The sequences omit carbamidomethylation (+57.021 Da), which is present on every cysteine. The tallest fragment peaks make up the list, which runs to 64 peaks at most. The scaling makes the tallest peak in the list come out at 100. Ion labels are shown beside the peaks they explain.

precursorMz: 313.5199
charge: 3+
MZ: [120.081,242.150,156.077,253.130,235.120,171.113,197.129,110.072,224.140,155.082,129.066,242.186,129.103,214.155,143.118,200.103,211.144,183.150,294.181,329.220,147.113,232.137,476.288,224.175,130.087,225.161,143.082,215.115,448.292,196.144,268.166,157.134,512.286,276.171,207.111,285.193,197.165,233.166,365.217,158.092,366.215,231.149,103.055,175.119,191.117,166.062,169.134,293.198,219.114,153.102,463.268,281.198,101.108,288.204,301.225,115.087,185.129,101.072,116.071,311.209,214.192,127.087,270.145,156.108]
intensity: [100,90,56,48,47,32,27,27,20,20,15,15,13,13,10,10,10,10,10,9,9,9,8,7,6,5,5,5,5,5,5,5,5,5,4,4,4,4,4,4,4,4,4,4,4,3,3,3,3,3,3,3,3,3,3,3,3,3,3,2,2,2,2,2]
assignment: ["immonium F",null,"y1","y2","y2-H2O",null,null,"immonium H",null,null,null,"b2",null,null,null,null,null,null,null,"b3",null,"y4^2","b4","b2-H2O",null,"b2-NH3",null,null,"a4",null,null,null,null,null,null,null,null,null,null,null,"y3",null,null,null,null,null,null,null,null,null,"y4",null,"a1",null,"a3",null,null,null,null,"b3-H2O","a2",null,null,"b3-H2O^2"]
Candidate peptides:
  KLSFPLPH (firm)
Molecular formula: C46H71N11O10
Calculated monoisotopic mass: 937.5385 Da
Precursor mass error: -0.7 ppm
Share of listed intensity explained: 47%
Cleavages seen: 6 of 7
Precursor neutral mass: 937.538 Da
Termini: one end was not made by the enzyme

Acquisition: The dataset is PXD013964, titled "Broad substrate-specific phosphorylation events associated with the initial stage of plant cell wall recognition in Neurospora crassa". Taxon: Neurospora crassa. The sample: strain: FGSC 2489; genotype: wild type; medium: Vogel's salts, pre-grown on 2% sucrose; treatment: cellobiose; dose: 0.5%; time: 2 minute. Digestion protease: trypsin. The mass spectrometer was Q Exactive.